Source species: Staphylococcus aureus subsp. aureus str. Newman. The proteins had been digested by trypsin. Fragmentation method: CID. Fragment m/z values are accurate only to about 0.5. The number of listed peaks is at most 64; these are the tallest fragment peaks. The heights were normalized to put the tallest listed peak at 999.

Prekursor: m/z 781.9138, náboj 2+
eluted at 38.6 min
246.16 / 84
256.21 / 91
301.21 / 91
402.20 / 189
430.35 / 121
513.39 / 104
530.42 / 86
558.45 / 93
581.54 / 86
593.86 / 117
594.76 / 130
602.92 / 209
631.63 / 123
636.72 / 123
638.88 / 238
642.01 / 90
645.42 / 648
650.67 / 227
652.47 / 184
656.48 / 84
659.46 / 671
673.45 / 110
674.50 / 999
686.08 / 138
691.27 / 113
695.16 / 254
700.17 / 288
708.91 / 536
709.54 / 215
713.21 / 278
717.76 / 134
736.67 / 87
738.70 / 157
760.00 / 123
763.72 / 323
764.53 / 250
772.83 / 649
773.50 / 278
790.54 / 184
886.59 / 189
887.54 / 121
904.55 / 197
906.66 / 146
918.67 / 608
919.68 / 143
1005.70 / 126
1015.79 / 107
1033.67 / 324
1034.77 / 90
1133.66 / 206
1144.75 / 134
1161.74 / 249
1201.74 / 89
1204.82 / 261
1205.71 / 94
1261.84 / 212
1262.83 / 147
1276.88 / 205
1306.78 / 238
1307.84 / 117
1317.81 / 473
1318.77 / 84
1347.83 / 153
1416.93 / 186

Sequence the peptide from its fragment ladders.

Charge 2+ and m/z 781.9138 put the neutral mass of the precursor at 1561.813 Da.

y ladder, read from the C-terminal end, beginning with water plus a proton (19.018):
y2 246.16: +227.14 = a gap that could be A + R, or K/Q + V, or L/I + N
y4 430.35: +184.19 = a gap that could be A + L/I, or P + S
y5 558.45: +128.10 = K/Q
y6 659.46: +101.01 = T
y7 790.54: +131.08 = M
y8 918.67: +128.13 = K/Q
y9 1033.67: +115.00 = D
y10 1161.74: +128.07 = K/Q
y11 1276.88: +115.14 = D
y12 1347.83: +70.95 = A
Delta (MH+ - last y): 214.99 = a gap that could be K/Q + S, or N + T

b series, reading in from the N-terminus, initial value a proton (1.007):
b 402.20: +401.19 = a gap of unknown composition
b 530.42: +128.22 = K/Q
b 645.42: +115.00 = D
b 904.55: +259.13 = a gap that could be C(+57.02) + V, or K/Q + M
b 1005.70: +101.15 = T
b 1133.66: +127.96 = K/Q
b 1204.82: +71.16 = A
b 1317.81: +112.99 = L/I
b 1416.93: +99.12 = V
Mass difference, last b ion to MH+ minus H2O: 127.88 = K/Q

These singly charged ions give only part of the sequence: <gap 214.99>AD(K/Q)D(K/Q)MT(K/Q)ALV(K/Q). I and L are not distinguished.

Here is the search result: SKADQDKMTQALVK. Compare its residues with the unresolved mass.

214.99 = SK (calculated 215.127)
The peptide's calculated mass is 1561.813 Da.

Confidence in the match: 0.99
Fragment ions: 246.16: y2, 402.20: b4, 430.35: y4, 513.39: b5-NH3, 530.42: b5, 558.45: y5, 581.54: y10(2+), 602.92: b11(2+), 645.42: b6, 659.46: y6, 674.50: y12(2+), 708.91: b13(2+), 738.70: y13(2+), 772.83: prec-H2O(2+), 790.54: y7, 886.59: b8-H2O, 904.55: b8, 918.67: y8, 919.68: y8+i, 1005.70: b9, 1033.67: y9, 1034.77: y9+i, 1133.66: b10, 1144.75: y10-NH3, 1161.74: y10, 1204.82: b11, 1205.71: b11+i, 1276.88: y11, 1317.81: b12, 1318.77: b12+i, 1347.83: y12, 1416.93: b13